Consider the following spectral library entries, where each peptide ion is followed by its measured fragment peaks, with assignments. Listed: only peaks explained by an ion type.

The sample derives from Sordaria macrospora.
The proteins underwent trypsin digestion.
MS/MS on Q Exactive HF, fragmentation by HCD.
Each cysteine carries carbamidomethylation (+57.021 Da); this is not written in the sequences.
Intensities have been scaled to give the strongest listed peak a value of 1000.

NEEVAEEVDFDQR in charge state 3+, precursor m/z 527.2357
120.082  211 "imm(F)"
171.113  31 "int VA"
173.094  36 "int AE-CO"
175.119  137 "y_1"
201.087  62 "int AE"
216.099  112 "a_2"
226.083  38 "b_2-H2O"
227.065  37 "b_2-NH3"
235.108  138 "int DF-CO"
241.082  61 "int EE-H2O"
244.092  330 "b_2"
259.093  38 "int EE"
263.102  33 "int DF"
286.151  147 "y_2-NH3"
303.178  1000 "y_2"
355.124  51 "b_3-H2O"
373.136  316 "b_3"
418.203  139 "y_3"
472.204  140 "b_4"
543.237  52 "b_5"
565.276  354 "y_4"
680.300  639 "y_5"
779.370  124 "y_6"
801.335  40 "b_7"
ID confidence: very strong

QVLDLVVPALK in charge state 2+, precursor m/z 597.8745
84.045  157 "imm(Q-NH3)"
84.082  87 "imm(K-NH3)"
86.097  887 "imm(L/I)"
101.072  58 "a_1"
129.103  154 "y_1-H2O"
130.087  134 "y_1-NH3"
141.104  35 "int PA-CO"
147.113  216 "y_1"
169.097  180 "int PA"
169.134  316 "int VP-CO"
185.165  394 "int VL-CO"
197.129  162 "int VP"
200.140  599 "a_2"
201.123  55 "int LD-CO"
210.124  159 "b_2-H2O"
213.160  140 "int VL"
228.134  169 "b_2"
229.118  196 "int LD"
260.197  156 "y_2"
282.179  178 "int PAL"
323.204  52 "b_3-H2O"
324.194  47 "b_3-NH3"
328.186  86 "int VLD"
342.201  46 "int LDL"
381.248  39 "int VPAL"
428.288  1000 "y_4"
438.234  41 "b_4-H2O"
439.221  181 "b_4-NH3"
527.353  224 "y_5"
588.871  44 "p-H2O++"
626.422  75 "y_6"
650.389  144 "b_6-H2O"
739.508  50 "y_7"
967.616  82 "y_9"
ID confidence: very strong